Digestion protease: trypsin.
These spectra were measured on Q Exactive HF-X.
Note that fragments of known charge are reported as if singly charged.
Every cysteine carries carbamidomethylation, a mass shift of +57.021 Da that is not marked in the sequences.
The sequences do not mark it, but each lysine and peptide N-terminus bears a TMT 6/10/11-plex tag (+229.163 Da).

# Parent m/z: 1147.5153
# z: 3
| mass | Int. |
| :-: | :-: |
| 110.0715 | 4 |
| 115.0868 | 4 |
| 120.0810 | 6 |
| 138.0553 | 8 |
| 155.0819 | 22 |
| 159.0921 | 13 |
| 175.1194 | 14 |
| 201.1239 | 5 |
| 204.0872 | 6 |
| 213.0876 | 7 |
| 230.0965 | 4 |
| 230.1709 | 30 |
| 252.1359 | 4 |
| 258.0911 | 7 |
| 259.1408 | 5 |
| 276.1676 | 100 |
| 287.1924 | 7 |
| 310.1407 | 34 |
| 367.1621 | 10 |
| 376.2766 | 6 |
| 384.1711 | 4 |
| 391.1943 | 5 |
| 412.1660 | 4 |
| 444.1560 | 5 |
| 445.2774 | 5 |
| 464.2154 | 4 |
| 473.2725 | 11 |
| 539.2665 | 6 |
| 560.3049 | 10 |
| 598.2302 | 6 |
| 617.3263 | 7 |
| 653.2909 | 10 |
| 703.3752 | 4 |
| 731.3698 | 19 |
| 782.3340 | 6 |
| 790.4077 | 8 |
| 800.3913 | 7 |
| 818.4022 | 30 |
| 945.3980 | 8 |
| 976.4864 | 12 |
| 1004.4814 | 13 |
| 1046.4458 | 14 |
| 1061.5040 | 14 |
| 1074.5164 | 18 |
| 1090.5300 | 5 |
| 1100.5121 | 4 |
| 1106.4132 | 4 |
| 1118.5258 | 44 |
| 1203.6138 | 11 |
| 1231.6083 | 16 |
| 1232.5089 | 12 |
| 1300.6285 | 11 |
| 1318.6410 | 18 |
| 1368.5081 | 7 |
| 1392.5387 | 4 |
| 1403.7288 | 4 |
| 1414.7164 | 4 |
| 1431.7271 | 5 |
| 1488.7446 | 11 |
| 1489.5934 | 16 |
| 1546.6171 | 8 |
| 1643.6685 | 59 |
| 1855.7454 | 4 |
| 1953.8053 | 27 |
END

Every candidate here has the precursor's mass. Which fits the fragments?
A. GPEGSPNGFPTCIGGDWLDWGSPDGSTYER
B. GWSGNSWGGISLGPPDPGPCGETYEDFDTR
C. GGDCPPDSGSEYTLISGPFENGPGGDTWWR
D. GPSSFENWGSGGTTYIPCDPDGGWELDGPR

B, sequence GWSGNSWGGISLGPPDPGPCGETYEDFDTR.

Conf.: 0.99
Peaks accounted for: 175.12 y_1 | 276.17 y_2 | 391.19 y_3 | 653.29 y_5 | 782.33 y_6 | 945.40 y_7 | 1046.45 y_8 | 1232.51 y_10 | 1392.54 y_11 | 1489.59 y_12 | 1546.62 y_13 | 1643.67 y_14 | 1855.75 y_16 | 287.19 b_1 | 473.27 b_2 | 560.30 b_3 | 617.33 b_4 | 731.37 b_5 | 818.40 b_6 | 1004.48 b_7 | 1061.50 b_8 | 1118.53 b_9 | 1231.61 b_10 | 1318.64 b_11 | 1431.73 b_12 | 1488.74 b_13 | 259.14 y_2-NH3 | 800.39 b_6-H2O | 1100.51 b_9-H2O | 1300.63 b_11-H2O | 445.28 a_2 | 703.38 a_5 | 790.41 a_6 | 976.49 a_7 | 1090.53 a_9 | 1203.61 a_10 | 1403.73 a_12 | 155.08 GP internal | 201.12 IS internal | 213.09 PD internal | 230.10 PC-CO internal | 252.14 GPP internal | 258.09 PC internal | 310.14 PPD internal | 367.16 GPPD internal | 412.17 PGPC internal | 444.16 PCGE internal | 464.22 PPDPG internal | 598.23 PGPCGE internal | 120.08 imm. F | 159.09 imm. W | 230.17 whole tag